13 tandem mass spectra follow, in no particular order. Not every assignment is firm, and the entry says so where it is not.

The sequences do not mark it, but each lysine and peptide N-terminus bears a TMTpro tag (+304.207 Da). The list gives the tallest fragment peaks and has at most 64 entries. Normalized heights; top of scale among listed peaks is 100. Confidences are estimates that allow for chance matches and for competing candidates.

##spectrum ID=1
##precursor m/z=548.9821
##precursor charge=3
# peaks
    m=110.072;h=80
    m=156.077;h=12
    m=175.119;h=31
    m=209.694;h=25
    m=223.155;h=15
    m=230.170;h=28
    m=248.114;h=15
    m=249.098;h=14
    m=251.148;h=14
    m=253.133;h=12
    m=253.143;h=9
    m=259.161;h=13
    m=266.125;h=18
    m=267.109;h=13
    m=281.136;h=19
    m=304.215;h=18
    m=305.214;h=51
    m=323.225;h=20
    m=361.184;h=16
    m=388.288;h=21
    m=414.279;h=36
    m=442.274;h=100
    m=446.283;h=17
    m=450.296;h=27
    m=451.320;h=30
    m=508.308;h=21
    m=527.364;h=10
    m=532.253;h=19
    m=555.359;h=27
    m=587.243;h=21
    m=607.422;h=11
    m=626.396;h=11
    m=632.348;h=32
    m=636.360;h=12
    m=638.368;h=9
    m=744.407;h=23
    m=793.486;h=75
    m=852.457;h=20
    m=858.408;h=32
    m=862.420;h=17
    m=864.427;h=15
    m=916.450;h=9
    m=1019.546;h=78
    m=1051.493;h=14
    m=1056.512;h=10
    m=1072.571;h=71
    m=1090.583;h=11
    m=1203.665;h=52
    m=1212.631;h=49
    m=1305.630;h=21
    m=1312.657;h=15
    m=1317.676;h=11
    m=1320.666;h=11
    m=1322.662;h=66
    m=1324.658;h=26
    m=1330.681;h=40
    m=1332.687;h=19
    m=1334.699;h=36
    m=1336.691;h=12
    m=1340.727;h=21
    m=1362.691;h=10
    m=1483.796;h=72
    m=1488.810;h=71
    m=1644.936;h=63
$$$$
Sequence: HIAED[-18.0106]ADRK
P(correct): 50%
Also possible: HIAE[-18.0106]DADRK (40%)
The site of the modification is ambiguous.
Fragment ions (first sequence): [(110.072, "imm. H"), (304.215, "y2 2+"), (305.214, "cleaved tag"), (414.279, "a1"), (442.274, "b1"), (451.320, "y1"), (527.364, "a2"), (555.359, "b2"), (607.422, "y2"), (626.396, "b3"), (793.486, "y4"), (852.457, "b5"), (1019.546, "y6"), (1072.571, "y7-H2O"), (1090.583, "y7"), (1203.665, "y8"), (1644.936, "precursor")]

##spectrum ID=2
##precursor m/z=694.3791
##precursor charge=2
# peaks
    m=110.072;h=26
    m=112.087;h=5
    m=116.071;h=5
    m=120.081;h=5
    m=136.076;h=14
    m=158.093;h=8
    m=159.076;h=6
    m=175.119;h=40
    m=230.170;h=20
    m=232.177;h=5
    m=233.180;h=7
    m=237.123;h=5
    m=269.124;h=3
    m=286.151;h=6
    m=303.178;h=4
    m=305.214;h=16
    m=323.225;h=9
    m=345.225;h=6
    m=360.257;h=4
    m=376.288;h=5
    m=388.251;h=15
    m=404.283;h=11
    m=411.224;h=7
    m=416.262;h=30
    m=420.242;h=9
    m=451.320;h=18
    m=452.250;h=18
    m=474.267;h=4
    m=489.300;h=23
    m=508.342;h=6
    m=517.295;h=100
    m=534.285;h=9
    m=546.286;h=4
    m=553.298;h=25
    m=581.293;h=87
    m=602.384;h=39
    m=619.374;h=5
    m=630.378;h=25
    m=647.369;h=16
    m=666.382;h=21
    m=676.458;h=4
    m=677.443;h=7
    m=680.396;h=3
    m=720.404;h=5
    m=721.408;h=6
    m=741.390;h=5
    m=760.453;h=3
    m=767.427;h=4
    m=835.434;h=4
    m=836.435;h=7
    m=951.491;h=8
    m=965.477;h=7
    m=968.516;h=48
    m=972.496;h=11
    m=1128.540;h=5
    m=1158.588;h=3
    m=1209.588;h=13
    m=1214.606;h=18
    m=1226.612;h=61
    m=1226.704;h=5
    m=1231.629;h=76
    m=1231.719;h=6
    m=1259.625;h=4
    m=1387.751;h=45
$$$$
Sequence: DNLLD[-18.0106]DLQR
P(correct): 45%
Also possible: DNLLDD[-18.0106]LQR (45%)
The site of the modification is ambiguous.
Fragment ions (first sequence): [(112.087, "imm. R-NH3"), (158.093, "y1-NH3"), (175.119, "y1"), (286.151, "y2-NH3"), (303.178, "y2"), (305.214, "cleaved tag"), (416.262, "y3"), (420.242, "b1"), (534.285, "b2"), (619.374, "a3"), (647.369, "b3"), (741.390, "y6"), (760.453, "b4"), (951.491, "y8-NH3"), (968.516, "y8"), (972.496, "b6"), (1387.751, "precursor")]

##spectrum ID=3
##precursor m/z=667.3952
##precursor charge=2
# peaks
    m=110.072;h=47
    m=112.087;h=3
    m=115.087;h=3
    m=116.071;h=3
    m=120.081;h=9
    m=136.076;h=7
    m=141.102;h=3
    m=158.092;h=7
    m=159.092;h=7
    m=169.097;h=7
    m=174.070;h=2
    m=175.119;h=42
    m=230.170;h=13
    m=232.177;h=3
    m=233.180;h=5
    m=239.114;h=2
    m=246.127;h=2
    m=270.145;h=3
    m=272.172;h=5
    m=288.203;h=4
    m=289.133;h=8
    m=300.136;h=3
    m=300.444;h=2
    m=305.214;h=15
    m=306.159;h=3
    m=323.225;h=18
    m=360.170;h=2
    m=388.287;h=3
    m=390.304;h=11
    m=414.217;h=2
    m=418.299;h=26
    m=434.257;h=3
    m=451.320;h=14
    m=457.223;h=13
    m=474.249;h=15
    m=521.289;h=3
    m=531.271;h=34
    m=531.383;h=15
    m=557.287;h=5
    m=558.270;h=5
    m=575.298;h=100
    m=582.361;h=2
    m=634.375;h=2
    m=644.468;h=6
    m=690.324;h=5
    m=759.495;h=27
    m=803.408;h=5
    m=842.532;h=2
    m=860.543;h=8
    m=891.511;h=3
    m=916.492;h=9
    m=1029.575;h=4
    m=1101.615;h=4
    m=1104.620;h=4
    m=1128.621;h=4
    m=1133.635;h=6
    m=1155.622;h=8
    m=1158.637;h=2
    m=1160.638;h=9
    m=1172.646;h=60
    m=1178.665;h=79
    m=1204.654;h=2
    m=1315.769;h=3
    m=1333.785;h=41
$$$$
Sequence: LILDTPAMR
P(correct): 99%
Also possible: nothing close
Fragment ions: [(112.087, "imm. R-NH3"), (141.102, "internal-PA-CO"), (158.092, "y1-NH3"), (169.097, "internal-PA"), (175.119, "y1"), (270.145, "internal-TPA"), (289.133, "y2-NH3"), (300.136, "internal-PAM"), (305.214, "cleaved tag"), (306.159, "y2"), (360.170, "y3-NH3"), (390.304, "a1"), (418.299, "b1"), (457.223, "y4-NH3"), (474.249, "y4"), (531.383, "b2"), (557.287, "y5-H2O"), (558.270, "y5-NH3"), (575.298, "y5"), (644.468, "b3"), (690.324, "y6"), (759.495, "b4"), (803.408, "y7"), (842.532, "b5-H2O"), (860.543, "b5"), (916.492, "y8"), (1333.785, "precursor")]

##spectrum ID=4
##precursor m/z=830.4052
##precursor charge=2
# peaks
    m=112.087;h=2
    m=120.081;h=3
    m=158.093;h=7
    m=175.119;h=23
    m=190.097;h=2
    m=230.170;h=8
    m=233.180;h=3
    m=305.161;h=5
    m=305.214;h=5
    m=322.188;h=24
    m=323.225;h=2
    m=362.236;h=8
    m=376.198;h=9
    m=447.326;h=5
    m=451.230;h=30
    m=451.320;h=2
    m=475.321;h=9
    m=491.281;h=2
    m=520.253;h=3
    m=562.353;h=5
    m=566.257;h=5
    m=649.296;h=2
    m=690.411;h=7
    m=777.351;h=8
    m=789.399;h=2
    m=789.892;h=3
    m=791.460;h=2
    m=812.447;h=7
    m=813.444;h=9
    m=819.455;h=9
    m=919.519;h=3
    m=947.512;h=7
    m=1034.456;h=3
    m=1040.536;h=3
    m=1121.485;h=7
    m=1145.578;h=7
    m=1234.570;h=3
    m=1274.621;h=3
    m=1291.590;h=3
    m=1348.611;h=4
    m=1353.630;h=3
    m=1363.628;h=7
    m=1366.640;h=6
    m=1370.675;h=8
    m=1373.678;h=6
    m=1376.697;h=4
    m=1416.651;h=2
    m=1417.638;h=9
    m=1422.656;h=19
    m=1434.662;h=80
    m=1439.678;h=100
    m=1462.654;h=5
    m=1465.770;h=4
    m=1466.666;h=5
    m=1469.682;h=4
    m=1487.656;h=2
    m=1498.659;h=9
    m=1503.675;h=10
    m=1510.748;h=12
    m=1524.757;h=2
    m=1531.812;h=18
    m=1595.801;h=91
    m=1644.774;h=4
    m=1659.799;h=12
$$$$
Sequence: GISQEQM[+15.9949]N[+0.9840]EFR
P(correct): 98%
Also possible: nothing close
Fragment ions: [(112.087, "imm. R-NH3"), (120.081, "imm. F"), (158.093, "y1-NH3"), (175.119, "y1"), (305.161, "y2-NH3"), (305.214, "cleaved tag"), (322.188, "y2"), (362.236, "b1"), (447.326, "a2"), (451.230, "y3"), (475.321, "b2"), (562.353, "b3"), (566.257, "y4"), (649.296, "y5-CH4SO"), (690.411, "b4"), (777.351, "y6-CH4SO"), (791.460, "a5"), (819.455, "b5"), (919.519, "a6"), (947.512, "b6"), (1034.456, "y8-CH4SO"), (1121.485, "y9-CH4SO"), (1145.578, "b8-CH4SO"), (1234.570, "y10-CH4SO"), (1274.621, "b9-CH4SO"), (1659.799, "precursor")]

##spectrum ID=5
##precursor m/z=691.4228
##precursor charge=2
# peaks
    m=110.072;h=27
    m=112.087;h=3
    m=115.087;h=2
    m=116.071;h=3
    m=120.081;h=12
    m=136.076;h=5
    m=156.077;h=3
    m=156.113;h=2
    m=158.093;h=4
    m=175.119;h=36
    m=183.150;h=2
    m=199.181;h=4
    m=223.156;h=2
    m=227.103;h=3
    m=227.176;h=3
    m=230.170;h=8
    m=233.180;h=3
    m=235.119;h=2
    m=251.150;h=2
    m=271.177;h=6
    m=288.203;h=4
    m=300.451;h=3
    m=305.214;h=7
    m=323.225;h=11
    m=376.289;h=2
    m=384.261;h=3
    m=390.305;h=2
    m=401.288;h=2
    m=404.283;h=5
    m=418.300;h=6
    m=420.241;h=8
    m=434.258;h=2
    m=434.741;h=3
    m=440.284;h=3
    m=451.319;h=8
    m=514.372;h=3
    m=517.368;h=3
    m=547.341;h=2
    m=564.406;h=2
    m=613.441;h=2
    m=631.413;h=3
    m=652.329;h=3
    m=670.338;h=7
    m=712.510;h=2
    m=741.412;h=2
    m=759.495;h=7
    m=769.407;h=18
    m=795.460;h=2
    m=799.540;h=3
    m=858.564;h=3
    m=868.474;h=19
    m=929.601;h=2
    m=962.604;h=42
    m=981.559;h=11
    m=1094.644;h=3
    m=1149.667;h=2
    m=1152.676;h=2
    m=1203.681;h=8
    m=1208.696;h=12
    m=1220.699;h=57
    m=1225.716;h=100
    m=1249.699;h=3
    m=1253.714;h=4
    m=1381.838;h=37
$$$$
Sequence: DYSVVLLLR
P(correct): 99%
Also possible: nothing close
Fragment ions: [(112.087, "imm. R-NH3"), (136.076, "imm. Y"), (158.093, "y1-NH3"), (175.119, "y1"), (271.177, "y2-NH3"), (288.203, "y2"), (305.214, "cleaved tag"), (384.261, "y3-NH3"), (401.288, "y3"), (420.241, "b1"), (514.372, "y4"), (613.441, "y5"), (652.329, "b3-H2O"), (670.338, "b3"), (712.510, "y6"), (741.412, "a4"), (769.407, "b4"), (799.540, "y7"), (868.474, "b5"), (962.604, "y8"), (981.559, "b6"), (1094.644, "b7"), (1381.838, "precursor")]

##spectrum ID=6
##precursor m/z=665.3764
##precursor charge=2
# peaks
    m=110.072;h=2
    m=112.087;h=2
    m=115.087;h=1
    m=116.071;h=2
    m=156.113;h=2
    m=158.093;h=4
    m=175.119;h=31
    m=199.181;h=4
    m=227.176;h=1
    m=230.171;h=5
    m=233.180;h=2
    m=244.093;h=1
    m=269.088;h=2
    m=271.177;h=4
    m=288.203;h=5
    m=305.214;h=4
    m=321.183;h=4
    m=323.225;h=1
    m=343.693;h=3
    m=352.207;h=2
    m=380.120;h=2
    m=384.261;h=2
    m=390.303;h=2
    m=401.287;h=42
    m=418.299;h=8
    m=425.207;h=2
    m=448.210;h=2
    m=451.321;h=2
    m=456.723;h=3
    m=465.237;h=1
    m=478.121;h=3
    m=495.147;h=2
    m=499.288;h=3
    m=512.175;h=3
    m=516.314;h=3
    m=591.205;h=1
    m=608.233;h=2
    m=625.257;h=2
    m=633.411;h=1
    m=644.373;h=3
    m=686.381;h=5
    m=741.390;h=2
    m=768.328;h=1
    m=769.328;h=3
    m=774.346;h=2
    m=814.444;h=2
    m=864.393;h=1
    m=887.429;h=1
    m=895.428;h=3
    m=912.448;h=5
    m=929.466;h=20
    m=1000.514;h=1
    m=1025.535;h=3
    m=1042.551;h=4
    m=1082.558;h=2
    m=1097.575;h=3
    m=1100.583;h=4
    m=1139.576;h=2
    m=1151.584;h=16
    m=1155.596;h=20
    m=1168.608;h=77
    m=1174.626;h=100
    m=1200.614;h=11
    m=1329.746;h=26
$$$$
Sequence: LD[-18.0106]GNQDLIR
P(correct): 90%
Also possible: nothing close
Fragment ions: [(112.087, "imm. R-NH3"), (158.093, "y1-NH3"), (175.119, "y1"), (269.088, "internal-D[-18.0106]GN"), (271.177, "y2-NH3"), (288.203, "y2"), (305.214, "cleaved tag"), (384.261, "y3-NH3"), (390.303, "a1"), (401.287, "y3"), (418.299, "b1"), (499.288, "y4-NH3"), (516.314, "y4"), (644.373, "y5"), (686.381, "b4"), (741.390, "y6-NH3"), (814.444, "b5"), (895.428, "y8-NH3"), (912.448, "y8"), (929.466, "b6"), (1042.551, "b7"), (1329.746, "precursor")]

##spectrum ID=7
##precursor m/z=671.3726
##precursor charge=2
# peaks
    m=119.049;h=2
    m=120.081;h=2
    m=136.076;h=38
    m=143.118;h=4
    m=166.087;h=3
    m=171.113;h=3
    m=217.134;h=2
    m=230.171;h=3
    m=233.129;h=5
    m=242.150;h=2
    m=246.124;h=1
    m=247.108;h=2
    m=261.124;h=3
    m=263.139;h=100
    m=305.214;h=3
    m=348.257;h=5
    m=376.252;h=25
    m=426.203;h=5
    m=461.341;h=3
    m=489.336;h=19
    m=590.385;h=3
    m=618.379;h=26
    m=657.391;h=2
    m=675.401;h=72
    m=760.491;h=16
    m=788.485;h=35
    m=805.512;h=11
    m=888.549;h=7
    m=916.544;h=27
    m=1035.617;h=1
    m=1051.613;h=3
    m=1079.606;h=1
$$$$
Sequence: ALEGLQYPF
P(correct): 99%
Also possible: nothing close
Fragment ions: [(120.081, "imm. F"), (136.076, "imm. Y"), (143.118, "internal-GL-CO"), (166.087, "y1"), (171.113, "internal-GL"), (233.129, "internal-YP-CO"), (242.150, "internal-LQ"), (261.124, "internal-YP"), (263.139, "y2"), (305.214, "cleaved tag"), (348.257, "a1"), (376.252, "b1"), (426.203, "y3"), (461.341, "a2"), (489.336, "b2"), (590.385, "a3"), (618.379, "b3"), (657.391, "b4-H2O"), (675.401, "b4"), (760.491, "a5"), (788.485, "b5"), (888.549, "a6"), (916.544, "b6"), (1051.613, "a7"), (1079.606, "b7")]

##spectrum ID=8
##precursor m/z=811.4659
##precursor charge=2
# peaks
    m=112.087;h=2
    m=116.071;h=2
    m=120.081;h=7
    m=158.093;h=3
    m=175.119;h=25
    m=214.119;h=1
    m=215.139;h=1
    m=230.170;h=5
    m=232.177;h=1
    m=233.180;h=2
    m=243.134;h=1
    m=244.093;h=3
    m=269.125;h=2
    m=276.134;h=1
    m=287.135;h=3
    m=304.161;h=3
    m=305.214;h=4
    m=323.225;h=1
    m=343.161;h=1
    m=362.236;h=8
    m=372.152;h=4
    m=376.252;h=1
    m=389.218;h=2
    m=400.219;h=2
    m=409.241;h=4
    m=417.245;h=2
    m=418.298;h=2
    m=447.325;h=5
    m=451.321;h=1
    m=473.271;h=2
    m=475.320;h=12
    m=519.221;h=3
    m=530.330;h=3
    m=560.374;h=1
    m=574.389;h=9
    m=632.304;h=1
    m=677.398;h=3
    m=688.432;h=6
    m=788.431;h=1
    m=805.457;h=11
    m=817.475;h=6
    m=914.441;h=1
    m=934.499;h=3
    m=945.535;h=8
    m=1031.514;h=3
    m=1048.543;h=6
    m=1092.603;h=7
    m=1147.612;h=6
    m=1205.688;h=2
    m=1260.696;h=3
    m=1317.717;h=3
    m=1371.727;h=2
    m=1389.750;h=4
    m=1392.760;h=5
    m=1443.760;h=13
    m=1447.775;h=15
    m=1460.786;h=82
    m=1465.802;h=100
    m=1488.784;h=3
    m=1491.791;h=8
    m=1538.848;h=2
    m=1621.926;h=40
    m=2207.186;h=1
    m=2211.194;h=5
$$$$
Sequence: GIVNEQFLLQ[+0.9840]R
P(correct): 99%
Also possible: nothing close
Fragment ions: [(112.087, "imm. R-NH3"), (120.081, "imm. F"), (158.093, "y1-NH3"), (175.119, "y1"), (287.135, "y2-NH3"), (304.161, "y2"), (305.214, "cleaved tag"), (343.161, "internal-VNE"), (362.236, "b1"), (372.152, "internal-NEQ"), (389.218, "internal-QFL"), (400.219, "y3-NH3"), (417.245, "y3"), (447.325, "a2"), (475.320, "b2"), (519.221, "internal-NEQF"), (530.330, "y4"), (574.389, "b3"), (677.398, "y5"), (688.432, "b4"), (788.431, "y6-NH3"), (805.457, "y6"), (817.475, "b5"), (934.499, "y7"), (945.535, "b6"), (1031.514, "y8-NH3"), (1048.543, "y8"), (1092.603, "b7"), (1147.612, "y9"), (1205.688, "b8"), (1260.696, "y10"), (1621.926, "precursor")]

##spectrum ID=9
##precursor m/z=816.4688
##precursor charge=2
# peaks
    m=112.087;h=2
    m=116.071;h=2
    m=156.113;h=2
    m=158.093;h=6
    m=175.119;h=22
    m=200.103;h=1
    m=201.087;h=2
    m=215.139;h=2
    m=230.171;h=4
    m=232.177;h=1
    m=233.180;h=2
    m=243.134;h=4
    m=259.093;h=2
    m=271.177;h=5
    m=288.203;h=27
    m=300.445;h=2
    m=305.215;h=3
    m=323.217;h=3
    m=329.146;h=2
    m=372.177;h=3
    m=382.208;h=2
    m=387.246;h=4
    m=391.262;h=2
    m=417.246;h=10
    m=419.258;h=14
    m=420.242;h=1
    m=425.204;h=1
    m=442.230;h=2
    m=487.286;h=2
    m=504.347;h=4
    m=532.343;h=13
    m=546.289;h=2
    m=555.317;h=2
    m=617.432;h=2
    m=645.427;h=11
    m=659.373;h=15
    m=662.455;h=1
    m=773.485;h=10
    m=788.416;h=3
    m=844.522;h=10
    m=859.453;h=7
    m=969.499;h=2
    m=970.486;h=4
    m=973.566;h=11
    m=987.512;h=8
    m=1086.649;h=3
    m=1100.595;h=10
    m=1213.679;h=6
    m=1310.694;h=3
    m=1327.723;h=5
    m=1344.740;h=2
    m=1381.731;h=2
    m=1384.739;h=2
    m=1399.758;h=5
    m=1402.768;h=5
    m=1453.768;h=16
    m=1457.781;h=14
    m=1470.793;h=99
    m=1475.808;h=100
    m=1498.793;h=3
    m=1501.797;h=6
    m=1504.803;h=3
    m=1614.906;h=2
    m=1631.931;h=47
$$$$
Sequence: NLLQAEIEELR
P(correct): 50%
Also possible: NLLQAELEELR (50%)
The sequence fits with Ile and with Leu.
Fragment ions (first sequence): [(112.087, "imm. R-NH3"), (158.093, "y1-NH3"), (175.119, "y1"), (271.177, "y2-NH3"), (288.203, "y2"), (305.215, "cleaved tag"), (329.146, "internal-QAE"), (372.177, "internal-EIE"), (391.262, "a1"), (417.246, "y3"), (419.258, "b1"), (442.230, "internal-LQAE"), (504.347, "a2"), (532.343, "b2"), (546.289, "y4"), (617.432, "a3"), (645.427, "b3"), (659.373, "y5"), (773.485, "b4"), (788.416, "y6"), (844.522, "b5"), (859.453, "y7"), (969.499, "y8-H2O"), (970.486, "y8-NH3"), (973.566, "b6"), (987.512, "y8"), (1086.649, "b7"), (1100.595, "y9"), (1213.679, "y10"), (1344.740, "b9"), (1631.931, "precursor")]

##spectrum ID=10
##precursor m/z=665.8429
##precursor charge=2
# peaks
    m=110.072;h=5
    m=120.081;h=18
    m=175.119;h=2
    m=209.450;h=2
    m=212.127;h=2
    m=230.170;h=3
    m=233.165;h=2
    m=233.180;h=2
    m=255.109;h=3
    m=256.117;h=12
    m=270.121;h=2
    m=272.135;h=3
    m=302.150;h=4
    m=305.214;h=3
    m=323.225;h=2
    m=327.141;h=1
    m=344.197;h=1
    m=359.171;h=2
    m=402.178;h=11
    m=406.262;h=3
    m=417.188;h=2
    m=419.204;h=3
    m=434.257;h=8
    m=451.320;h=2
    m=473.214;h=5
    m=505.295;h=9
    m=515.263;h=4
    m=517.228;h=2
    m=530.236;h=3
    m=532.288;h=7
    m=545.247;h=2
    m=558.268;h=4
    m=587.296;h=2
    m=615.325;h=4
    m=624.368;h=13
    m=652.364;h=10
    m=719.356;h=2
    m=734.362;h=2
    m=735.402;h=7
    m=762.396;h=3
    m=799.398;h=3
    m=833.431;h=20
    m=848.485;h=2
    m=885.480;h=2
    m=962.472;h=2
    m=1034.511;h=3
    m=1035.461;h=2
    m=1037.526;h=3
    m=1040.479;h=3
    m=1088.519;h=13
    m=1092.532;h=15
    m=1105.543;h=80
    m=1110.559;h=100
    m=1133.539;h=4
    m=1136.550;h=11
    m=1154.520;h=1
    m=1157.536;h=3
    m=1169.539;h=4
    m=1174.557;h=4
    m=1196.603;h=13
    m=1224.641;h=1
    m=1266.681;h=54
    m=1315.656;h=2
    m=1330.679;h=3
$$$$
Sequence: EAFM[+15.9949]LFD[-18.0106]R
P(correct): 90%
Also possible: nothing close
Fragment ions: [(120.081, "imm. F"), (175.119, "y1"), (255.109, "y2-NH3"), (272.135, "y2"), (305.214, "cleaved tag"), (402.178, "y3-NH3"), (406.262, "a1"), (419.204, "y3"), (434.257, "b1"), (505.295, "b2"), (515.263, "y4-NH3"), (532.288, "y4"), (615.325, "y5-CH4SO"), (624.368, "a3"), (652.364, "b3"), (735.402, "b4-CH4SO"), (762.396, "y6-CH4SO"), (799.398, "b4"), (833.431, "y7-CH4SO"), (848.485, "b5-CH4SO"), (1330.679, "precursor")]

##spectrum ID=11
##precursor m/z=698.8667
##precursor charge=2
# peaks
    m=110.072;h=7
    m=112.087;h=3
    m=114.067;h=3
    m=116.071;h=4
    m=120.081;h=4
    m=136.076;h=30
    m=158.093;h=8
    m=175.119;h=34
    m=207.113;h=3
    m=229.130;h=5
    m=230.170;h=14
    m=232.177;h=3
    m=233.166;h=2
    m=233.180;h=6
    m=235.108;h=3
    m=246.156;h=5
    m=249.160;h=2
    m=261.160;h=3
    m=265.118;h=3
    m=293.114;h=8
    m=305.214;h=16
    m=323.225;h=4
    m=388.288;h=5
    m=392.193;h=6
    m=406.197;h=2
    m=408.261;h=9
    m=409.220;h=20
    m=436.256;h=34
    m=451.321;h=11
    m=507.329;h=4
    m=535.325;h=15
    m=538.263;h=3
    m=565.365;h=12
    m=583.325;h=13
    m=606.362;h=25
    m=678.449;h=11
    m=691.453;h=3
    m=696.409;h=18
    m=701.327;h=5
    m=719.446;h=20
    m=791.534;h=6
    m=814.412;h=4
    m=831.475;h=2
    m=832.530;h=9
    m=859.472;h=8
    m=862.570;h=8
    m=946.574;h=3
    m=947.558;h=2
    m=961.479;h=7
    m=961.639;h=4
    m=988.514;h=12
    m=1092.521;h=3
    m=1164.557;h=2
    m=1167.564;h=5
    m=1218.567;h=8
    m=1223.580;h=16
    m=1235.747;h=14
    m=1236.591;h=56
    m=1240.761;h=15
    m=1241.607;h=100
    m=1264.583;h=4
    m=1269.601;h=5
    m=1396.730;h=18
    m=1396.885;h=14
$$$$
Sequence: MFLYEYAR
P(correct): 99%
Also possible: nothing close
Fragment ions: [(112.087, "imm. R-NH3"), (120.081, "imm. F"), (136.076, "imm. Y"), (158.093, "y1-NH3"), (175.119, "y1"), (229.130, "y2-NH3"), (246.156, "y2"), (305.214, "cleaved tag"), (392.193, "y3-NH3"), (406.197, "internal-LYE"), (408.261, "a1"), (409.220, "y3"), (436.256, "b1"), (538.263, "y4"), (583.325, "b2"), (696.409, "b3"), (701.327, "y5"), (814.412, "y6"), (831.475, "a4"), (859.472, "b4"), (961.479, "y7"), (988.514, "b5"), (1396.730, "precursor")]

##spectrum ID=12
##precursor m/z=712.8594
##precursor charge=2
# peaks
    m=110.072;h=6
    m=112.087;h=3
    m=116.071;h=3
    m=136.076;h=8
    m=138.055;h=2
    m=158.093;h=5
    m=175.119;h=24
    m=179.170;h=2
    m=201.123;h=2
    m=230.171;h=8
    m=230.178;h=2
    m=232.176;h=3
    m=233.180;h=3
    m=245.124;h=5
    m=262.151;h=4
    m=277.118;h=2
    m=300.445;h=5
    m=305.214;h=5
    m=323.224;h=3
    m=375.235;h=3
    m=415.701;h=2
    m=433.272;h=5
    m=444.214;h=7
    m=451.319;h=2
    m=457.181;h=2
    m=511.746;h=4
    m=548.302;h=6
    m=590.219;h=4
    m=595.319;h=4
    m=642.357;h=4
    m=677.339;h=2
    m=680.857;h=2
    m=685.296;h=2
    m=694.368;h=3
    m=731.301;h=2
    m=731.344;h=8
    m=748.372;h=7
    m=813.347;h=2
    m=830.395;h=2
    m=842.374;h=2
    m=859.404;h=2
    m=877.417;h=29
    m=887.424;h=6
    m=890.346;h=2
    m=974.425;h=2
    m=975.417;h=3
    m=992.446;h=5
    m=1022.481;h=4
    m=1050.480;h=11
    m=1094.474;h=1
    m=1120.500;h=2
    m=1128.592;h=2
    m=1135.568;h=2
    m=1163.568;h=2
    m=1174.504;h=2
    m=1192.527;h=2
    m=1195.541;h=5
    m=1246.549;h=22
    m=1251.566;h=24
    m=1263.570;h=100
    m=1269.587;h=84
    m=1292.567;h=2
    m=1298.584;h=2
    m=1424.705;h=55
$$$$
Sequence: QDEH[+15.9949]GYISR
P(correct): 90%
Also possible: nothing close
Fragment ions: [(110.072, "imm. H"), (112.087, "imm. R-NH3"), (136.076, "imm. Y"), (158.093, "y1-NH3"), (175.119, "y1"), (245.124, "y2-NH3"), (262.151, "y2"), (305.214, "cleaved tag"), (375.235, "y3"), (415.701, "b4 2+"), (433.272, "b1"), (444.214, "b5 2+"), (548.302, "b2"), (595.319, "y5"), (677.339, "b3"), (731.344, "y6-NH3"), (748.372, "y6"), (830.395, "b4"), (859.404, "y7-H2O"), (877.417, "y7"), (887.424, "b5"), (974.425, "y8-H2O"), (975.417, "y8-NH3"), (992.446, "y8"), (1022.481, "a6"), (1050.480, "b6"), (1135.568, "a7"), (1163.568, "b7"), (1424.705, "precursor")]

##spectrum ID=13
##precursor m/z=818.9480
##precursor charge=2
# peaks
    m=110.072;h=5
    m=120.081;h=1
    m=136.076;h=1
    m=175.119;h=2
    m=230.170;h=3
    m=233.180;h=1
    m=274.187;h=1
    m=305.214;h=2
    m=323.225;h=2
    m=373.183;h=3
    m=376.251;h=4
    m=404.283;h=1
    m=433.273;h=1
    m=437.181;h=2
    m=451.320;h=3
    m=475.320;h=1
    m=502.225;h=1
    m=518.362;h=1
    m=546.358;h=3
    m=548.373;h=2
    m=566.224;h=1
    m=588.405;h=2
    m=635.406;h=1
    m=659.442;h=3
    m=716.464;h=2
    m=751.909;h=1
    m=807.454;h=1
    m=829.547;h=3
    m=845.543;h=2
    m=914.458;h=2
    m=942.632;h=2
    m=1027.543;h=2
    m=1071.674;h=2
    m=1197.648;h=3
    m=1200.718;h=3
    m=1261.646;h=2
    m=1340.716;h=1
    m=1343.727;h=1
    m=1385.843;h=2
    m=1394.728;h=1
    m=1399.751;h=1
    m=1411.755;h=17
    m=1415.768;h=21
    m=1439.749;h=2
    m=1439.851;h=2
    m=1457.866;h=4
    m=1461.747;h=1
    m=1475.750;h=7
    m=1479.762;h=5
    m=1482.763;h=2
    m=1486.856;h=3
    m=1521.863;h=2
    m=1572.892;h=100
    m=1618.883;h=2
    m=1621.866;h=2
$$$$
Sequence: AGLLGLLEEM[+15.9949]RD
P(correct): 90%
Also possible: nothing close
Fragment ions: [(305.214, "cleaved tag"), (373.183, "y3-CH4SO"), (376.251, "b1"), (433.273, "b2"), (437.181, "y3"), (502.225, "y4-CH4SO"), (518.362, "a3"), (546.358, "b3"), (566.224, "y4"), (659.442, "b4"), (716.464, "b5"), (829.547, "b6"), (914.458, "y8-CH4SO"), (942.632, "b7"), (1027.543, "y9-CH4SO"), (1071.674, "b8"), (1197.648, "y11-CH4SO"), (1200.718, "b9"), (1261.646, "y11"), (1439.851, "b11-CH4SO")]

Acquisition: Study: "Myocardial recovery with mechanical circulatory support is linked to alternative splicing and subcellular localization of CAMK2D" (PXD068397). Sample organism: Homo sapiens. Proteins were cut into peptides with trypsin. Note that the instrument was Q Exactive HF-X. Where isotope peaks gave a fragment's charge, it was converted to its singly charged m/z.